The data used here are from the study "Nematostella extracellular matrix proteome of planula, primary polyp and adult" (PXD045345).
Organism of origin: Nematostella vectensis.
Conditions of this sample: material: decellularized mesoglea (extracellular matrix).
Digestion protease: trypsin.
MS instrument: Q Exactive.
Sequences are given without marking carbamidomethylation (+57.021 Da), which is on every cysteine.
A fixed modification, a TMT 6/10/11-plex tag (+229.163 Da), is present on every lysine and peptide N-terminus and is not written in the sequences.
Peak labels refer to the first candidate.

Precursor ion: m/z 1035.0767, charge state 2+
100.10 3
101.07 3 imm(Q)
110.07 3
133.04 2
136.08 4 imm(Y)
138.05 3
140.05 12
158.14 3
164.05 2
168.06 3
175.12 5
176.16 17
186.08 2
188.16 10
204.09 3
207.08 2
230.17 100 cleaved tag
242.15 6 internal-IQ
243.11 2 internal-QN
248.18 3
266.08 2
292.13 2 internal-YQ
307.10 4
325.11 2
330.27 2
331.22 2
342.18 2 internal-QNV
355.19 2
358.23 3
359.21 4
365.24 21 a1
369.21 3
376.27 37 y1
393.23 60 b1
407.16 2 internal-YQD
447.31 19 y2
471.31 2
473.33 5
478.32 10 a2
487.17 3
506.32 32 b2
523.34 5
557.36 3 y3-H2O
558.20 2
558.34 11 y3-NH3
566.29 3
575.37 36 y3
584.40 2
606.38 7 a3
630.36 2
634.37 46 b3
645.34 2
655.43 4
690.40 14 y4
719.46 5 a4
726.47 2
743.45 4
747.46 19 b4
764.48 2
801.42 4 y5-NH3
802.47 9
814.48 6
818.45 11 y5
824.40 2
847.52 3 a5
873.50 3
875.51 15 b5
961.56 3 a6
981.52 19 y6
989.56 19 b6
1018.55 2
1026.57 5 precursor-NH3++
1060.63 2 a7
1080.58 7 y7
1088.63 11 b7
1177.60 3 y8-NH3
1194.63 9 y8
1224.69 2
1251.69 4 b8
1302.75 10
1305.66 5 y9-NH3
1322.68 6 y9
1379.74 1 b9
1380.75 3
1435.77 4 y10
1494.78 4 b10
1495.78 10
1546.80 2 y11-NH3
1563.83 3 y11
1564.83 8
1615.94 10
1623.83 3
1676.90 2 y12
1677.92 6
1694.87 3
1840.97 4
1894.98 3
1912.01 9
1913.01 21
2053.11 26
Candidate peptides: {"YIQLQNVYQDQAK": "99%"}
Modified residues: only the fixed ones; Theoretical neutral mass: 2068.1359 Da; Share of listed intensity explained: 68%; Protein: NEDD8-activating enzyme E1 regulatory subunit (NEMVEDRAFT_v1g182319, A7RV71); Measured neutral mass: 2068.139 Da; Residues whose order the peaks leave open: none